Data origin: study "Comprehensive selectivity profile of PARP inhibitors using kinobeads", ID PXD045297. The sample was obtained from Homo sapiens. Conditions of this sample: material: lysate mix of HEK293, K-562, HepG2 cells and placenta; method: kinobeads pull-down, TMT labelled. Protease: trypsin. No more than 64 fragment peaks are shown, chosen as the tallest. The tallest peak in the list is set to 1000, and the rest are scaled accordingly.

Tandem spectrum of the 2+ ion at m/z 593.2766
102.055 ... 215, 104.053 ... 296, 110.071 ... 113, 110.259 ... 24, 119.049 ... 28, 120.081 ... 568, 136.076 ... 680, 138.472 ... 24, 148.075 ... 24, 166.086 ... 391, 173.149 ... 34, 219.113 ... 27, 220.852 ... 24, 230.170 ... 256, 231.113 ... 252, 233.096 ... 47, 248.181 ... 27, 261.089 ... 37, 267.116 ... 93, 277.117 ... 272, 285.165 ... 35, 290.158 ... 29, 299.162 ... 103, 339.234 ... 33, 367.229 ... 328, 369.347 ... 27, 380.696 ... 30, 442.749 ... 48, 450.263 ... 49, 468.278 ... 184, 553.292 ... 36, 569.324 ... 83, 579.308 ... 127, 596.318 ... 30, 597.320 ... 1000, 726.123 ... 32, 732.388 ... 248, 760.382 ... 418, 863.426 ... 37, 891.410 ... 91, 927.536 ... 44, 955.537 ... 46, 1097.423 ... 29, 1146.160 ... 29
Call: (+229.16)-HTEYMEF
Estimated confidence: 0.99
Precursor mass error: +1.0 ppm
Share of listed intensity explained: 82%
Protein: cGMP-dependent protein kinase 1 (PRKG1, Q13976)
Location: 209-215
Organism: Homo sapiens
Precursor neutral mass: 1184.539 Da
Specificity: one end was not made by the enzyme
Order not shown by the fragments: M5-E6
Assigned peaks: y1 at 166.09 | b1 at 367.23 | b2 at 468.28 | b3 at 597.32 | b4 at 760.38 | b4++ at 380.70 | y1-H2O at 148.08 | y2-H2O at 277.12 | b2-H2O at 450.26 | b3-H2O at 579.31 | a1 at 339.23 | a3 at 569.32 | a4 at 732.39 | int ME-CO at 233.10 | int ME at 261.09 | E immonium at 102.06 | M immonium at 104.05 | H immonium at 110.07 | F immonium at 120.08 | Y immonium at 136.08 | cleaved tag at 230.17